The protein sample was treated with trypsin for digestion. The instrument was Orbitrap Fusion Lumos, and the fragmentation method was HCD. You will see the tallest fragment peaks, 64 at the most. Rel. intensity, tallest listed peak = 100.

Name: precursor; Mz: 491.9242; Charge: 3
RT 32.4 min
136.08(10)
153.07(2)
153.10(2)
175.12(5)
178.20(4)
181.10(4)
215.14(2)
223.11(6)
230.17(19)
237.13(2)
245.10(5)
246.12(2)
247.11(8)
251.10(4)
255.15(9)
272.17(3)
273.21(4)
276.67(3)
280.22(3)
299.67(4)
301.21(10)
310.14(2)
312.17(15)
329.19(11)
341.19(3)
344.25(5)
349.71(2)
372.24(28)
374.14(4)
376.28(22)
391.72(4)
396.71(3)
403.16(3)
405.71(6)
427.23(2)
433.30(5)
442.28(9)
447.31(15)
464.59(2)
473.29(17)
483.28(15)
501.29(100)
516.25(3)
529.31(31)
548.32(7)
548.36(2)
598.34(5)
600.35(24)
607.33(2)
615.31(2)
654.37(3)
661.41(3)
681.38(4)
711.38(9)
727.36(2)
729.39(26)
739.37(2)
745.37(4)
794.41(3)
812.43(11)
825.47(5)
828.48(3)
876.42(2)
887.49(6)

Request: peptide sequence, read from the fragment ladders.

At charge 3+, a precursor m/z of 491.9242 gives a neutral mass of 1472.751 Da.

Here is the y series, read from the C-terminus and starting from water plus a proton (19.018):
y1 175.12: +156.10 = R
y2 272.17: +97.05 = P
y3 329.19: +57.02 = G
y4 442.28: +113.09 = L/I
y5 529.31: +87.03 = S
y6 600.35: +71.04 = A
y7 729.39: +129.04 = E
y8 876.42: +147.03 = M(+15.99)
Beyond the last y ion, up to the whole peptide (MH+): 597.34 = residues left unassigned

b-ion series, N-terminus onward, starting at 1.007 (a proton):
b1 301.21: +300.20 = A with the terminal +229.16
b2 372.24: +71.03 = A
b3 501.29: +129.05 = E
b4 598.34: +97.05 = P
b5 745.37: +147.03 = M(+15.99)

So the match is (tmt)-AAEPM(ox)EASLGPR, and its mass works out to 1472.750 Da. These steps cannot tell L from I.

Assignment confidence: very high
Peak annotations: y1 175.12, cleaved tag 230.17, internal PM(ox) 245.10, y2-NH3 255.15, y2 272.17, a1 273.21, b1 301.21, y3-NH3 312.17, y3 329.19, a2 344.25, b2 372.24, internal EPM(ox) 374.14, y4 442.28, a3 473.29, b3-H2O 483.28, b3 501.29, y5 529.31, b4 598.34, y6 600.35, b5-CH4SO 681.38, y7-H2O 711.38, b5-H2O 727.36, y7 729.39, b5 745.37, y8-CH4SO 812.43, y8 876.42